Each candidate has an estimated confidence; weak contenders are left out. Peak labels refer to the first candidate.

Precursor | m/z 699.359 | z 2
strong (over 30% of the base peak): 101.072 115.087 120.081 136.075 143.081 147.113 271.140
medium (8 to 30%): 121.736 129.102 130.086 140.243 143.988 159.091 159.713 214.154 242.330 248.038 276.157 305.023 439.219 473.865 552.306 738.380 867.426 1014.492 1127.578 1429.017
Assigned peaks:
- 101.072: Imm-Q
- 115.087: a2
- 120.081: Imm-F
- 129.102: y1-H2O
- 130.086: y1-NH3
- 136.075: Imm-Y
- 143.081: b2
- 147.113: y1
- 159.091: Imm-W
- 271.140: b3
- 276.157: y2
- 439.219: y3
- 552.306: y4
- 738.380: y5
- 867.426: y6
- 1014.492: y7
- 1127.578: y8
Best hit: AAQIFEWLYEK [0.99]
Modifications: none | Elemental formula: C68H96N14O18 | Monoisotopic mass: 1396.7027 Da | Backbone bonds with an ion: 9 of 10 | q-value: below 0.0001 | Protein: Probable dual-specificity RNA methyltransferase RlmN (rlmN, O34617) | Organism: Bacillus subtilis

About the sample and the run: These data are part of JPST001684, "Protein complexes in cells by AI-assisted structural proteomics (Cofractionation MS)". Source species: Bacillus subtilis subsp. subtilis str. 168. The sample: strain: 168. The proteins were cleaved with trypsin. Mass spectrometer used: Q Exactive.